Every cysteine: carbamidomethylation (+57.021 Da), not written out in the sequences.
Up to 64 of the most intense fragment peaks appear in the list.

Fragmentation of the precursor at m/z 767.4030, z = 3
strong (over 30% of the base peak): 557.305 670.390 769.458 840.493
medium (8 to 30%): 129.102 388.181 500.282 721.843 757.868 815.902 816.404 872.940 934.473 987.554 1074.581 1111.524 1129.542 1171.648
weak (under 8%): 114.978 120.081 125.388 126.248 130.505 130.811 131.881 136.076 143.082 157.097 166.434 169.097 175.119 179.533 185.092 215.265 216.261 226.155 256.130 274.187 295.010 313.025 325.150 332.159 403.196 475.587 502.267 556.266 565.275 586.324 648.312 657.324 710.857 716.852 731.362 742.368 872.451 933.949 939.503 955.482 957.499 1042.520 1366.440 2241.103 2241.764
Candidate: SGKDPKSSPASSPSFAVLGPEVR
Confidence: 99%
Runners-up: none
PTMs: none
Chemical formula: C100H162N28O34
Intensity explained: 81%
Source protein: Putative uncharacterized protein LINC02875 (LINC02875, Q86X59)
Protein positions: 24-46
Protein's organism: Homo sapiens
Neutral mass: 2299.187 Da
Stretches of unproven order: S1-D4, P5-A10, P20-E21
Identified fragments: 120.08 immonium F; 157.10 SP-28 internal; 169.10 PA internal; 175.12 y(1); 185.09 SP internal; 226.16 PK internal; 256.13 b(3)-17; 274.19 y(2); 332.16 PSF internal; 388.18 b(4); 403.20 PSFA internal; 500.28 y(4); 502.27 PSFAV internal; 556.27 b(12)-18^2+; 557.31 y(5); 565.28 b(12)^2+; 586.32 y(11)^2+; 648.31 b(14)-18^2+; 657.32 b(14)^2+; 670.39 y(6); 721.84 b(15)-18^2+; 757.87 b(16)-17^2+; 769.46 y(7); 815.90 b(17)^2+; 816.40 b(17)^2+ M+1; 840.49 y(8); 872.45 b(18)^2+; 955.48 b(10); 987.55 y(9); 1042.52 b(11); 1074.58 y(10); 1111.52 b(12)-18; 1129.54 b(12); 1171.65 y(11)

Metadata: The sample material stems from Homo sapiens. The proteins had been digested by trypsin. MS/MS fragmentation: HCD.